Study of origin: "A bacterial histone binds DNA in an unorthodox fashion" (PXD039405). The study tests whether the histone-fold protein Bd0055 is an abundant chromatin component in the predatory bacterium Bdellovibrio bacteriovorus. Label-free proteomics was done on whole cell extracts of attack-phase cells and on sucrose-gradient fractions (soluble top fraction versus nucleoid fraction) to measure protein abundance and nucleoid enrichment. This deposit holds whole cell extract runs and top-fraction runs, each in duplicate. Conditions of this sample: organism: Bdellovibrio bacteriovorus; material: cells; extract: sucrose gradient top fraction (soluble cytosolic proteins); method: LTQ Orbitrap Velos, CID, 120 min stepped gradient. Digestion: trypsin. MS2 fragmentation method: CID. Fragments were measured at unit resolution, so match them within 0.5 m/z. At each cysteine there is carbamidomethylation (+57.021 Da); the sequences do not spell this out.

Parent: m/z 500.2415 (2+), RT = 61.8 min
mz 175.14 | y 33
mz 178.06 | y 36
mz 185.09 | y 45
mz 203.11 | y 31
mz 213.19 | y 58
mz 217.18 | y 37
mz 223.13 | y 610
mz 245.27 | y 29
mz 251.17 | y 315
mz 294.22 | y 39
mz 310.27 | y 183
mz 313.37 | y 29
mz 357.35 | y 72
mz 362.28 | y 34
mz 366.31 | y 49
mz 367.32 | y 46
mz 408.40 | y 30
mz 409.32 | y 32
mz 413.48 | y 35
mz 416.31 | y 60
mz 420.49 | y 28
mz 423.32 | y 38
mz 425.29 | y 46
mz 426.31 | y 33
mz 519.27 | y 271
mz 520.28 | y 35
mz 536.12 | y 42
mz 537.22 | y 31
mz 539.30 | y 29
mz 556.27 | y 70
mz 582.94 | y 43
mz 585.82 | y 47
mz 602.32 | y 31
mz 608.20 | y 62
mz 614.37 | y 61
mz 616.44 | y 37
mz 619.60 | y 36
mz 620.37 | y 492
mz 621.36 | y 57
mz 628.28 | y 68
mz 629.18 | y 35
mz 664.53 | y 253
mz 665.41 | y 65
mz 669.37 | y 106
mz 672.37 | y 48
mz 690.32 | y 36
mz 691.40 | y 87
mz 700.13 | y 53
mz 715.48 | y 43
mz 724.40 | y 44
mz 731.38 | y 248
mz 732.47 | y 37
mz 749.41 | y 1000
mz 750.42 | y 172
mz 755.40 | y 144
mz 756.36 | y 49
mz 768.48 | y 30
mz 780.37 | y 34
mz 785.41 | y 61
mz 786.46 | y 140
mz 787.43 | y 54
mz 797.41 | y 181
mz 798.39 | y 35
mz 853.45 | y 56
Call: SYETPQFK
Est. probability: 98%
Not ruled out: none found
Theoretical neutral mass: 998.4709 Da | Precursor error: -2.5 ppm | Intensity explained: 52% | Bonds covered: 5 of 7 | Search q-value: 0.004 | Order not fixed by the main ion series: S1-Y2, P5-Q6
Labelled peaks:
223.13 → a2
251.17 → b2
294.22 → y2
519.27 → y4
520.28 → y4 isotope
602.32 → y5-H2O
620.37 → y5
621.36 → y5 isotope
731.38 → y6-H2O
749.41 → y6
750.42 → y6 isotope
853.45 → b7